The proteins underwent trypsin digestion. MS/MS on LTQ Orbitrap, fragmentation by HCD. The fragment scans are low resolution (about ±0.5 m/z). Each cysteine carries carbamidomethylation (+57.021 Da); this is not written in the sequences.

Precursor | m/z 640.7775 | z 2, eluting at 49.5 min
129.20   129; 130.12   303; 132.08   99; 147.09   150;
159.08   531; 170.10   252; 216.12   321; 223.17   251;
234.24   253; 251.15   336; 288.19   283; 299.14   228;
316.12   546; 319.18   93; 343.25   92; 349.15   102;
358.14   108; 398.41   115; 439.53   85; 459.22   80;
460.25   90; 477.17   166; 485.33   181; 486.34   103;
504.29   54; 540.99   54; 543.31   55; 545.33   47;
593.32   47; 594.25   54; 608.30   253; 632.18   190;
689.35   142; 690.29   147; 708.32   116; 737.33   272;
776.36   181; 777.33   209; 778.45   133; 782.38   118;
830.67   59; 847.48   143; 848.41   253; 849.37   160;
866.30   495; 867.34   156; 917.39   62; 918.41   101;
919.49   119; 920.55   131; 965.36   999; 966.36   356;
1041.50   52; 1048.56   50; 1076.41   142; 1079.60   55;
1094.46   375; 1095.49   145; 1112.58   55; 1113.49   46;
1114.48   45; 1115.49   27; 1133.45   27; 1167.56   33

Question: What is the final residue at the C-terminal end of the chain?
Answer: The residue is lysine (K).

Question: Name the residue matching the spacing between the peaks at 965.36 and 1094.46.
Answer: Observed 129.10, residue mass 129.04, matched to glutamate (E).

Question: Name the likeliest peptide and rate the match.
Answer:
1) WEVEEMQDSK (99%)

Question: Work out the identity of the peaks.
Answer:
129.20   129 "unassigned"; 130.12   303 "y1-NH3+"; 132.08   99 "unassigned"; 147.09   150 "y1+";
159.08   531 "unassigned"; 170.10   252 "unassigned"; 216.12   321 "y2-H2O+"; 223.17   251 "unassigned";
234.24   253 "y2+"; 251.15   336 "unassigned"; 288.19   283 "a2+"; 299.14   228 "b2-NH3+";
316.12   546 "b2+"; 319.18   93 "unassigned"; 343.25   92 "unassigned"; 349.15   102 "y3+";
358.14   108 "unassigned"; 398.41   115 "unassigned"; 439.53   85 "unassigned"; 459.22   80 "y4-H2O+";
460.25   90 "y4-NH3+"; 477.17   166 "y4+"; 485.33   181 "unassigned"; 486.34   103 "unassigned";
504.29   54 "unassigned"; 540.99   54 "unassigned"; 543.31   55 "unassigned"; 545.33   47 "unassigned";
593.32   47 "unassigned"; 594.25   54 "unassigned"; 608.30   253 "y5+"; 632.18   190 "unassigned";
689.35   142 "unassigned"; 690.29   147 "unassigned"; 708.32   116 "unassigned"; 737.33   272 "y6+";
776.36   181 "a6+"; 777.33   209 "unassigned"; 778.45   133 "unassigned"; 782.38   118 "unassigned";
830.67   59 "unassigned"; 847.48   143 "unassigned"; 848.41   253 "unassigned"; 849.37   160 "unassigned";
866.30   495 "y7+"; 867.34   156 "y7+ 13C"; 917.39   62 "unassigned"; 918.41   101 "unassigned";
919.49   119 "unassigned"; 920.55   131 "unassigned"; 965.36   999 "y8+"; 966.36   356 "y8+ 13C";
1041.50   52 "unassigned"; 1048.56   50 "unassigned"; 1076.41   142 "y9-H2O+"; 1079.60   55 "unassigned";
1094.46   375 "y9+"; 1095.49   145 "y9+ 13C"; 1112.58   55 "unassigned"; 1113.49   46 "unassigned";
1114.48   45 "unassigned"; 1115.49   27 "unassigned"; 1133.45   27 "unassigned"; 1167.56   33 "unassigned"

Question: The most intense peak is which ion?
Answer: m/z 965.36 represents y8+, namely the last 8 residues (VEEMQDSK), charge 1+.

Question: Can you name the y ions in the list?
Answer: y1, y2, y3, y4, y5, y6, y7, y8 and y9.

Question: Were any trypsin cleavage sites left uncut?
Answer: None.